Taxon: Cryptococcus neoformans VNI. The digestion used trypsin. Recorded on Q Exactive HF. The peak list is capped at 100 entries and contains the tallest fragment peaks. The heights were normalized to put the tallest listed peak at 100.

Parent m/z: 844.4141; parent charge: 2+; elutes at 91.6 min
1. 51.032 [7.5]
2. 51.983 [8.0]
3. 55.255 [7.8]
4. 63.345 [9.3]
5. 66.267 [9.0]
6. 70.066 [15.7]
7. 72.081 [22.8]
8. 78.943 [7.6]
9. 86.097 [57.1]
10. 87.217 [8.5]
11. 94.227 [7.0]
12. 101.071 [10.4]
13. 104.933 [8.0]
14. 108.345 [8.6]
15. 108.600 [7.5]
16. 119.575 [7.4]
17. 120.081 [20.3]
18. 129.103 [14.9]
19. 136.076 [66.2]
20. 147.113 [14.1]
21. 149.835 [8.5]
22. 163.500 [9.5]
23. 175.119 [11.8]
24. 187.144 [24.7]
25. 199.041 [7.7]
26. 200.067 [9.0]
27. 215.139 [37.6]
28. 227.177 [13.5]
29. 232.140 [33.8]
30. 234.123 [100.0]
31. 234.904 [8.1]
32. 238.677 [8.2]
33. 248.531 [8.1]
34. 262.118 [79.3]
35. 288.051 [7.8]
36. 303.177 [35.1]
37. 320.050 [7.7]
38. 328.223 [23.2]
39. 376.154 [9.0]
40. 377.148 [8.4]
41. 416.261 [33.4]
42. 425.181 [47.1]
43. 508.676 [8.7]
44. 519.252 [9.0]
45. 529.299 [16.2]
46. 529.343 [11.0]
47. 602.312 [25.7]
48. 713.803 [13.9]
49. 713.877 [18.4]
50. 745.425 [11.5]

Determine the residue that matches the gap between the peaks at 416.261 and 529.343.
Gap 113.082: leucine or isoleucine (L/I), residue mass 113.084.

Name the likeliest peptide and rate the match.
NFYGSSISSTDILAGR
Match probability: 99%

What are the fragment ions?
234.123	a2
262.118	b2
136.076	immonium Y
86.097	immonium L/I
425.181	b3
303.177	y3
232.140	y2
416.261	y4
120.081	immonium F
227.177	int(IL)
175.119	y1
745.425	y7
529.343	y5

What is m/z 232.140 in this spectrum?
At m/z 232.140: y2, corresponding to the last 2 residues (GR), charge 1+.

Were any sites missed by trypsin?
There are none.

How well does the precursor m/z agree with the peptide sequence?
By calculation the m/z is 844.4179, which means an error of -4.5 ppm.

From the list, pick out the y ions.
y1, y2, y3, y4, y5 and y7.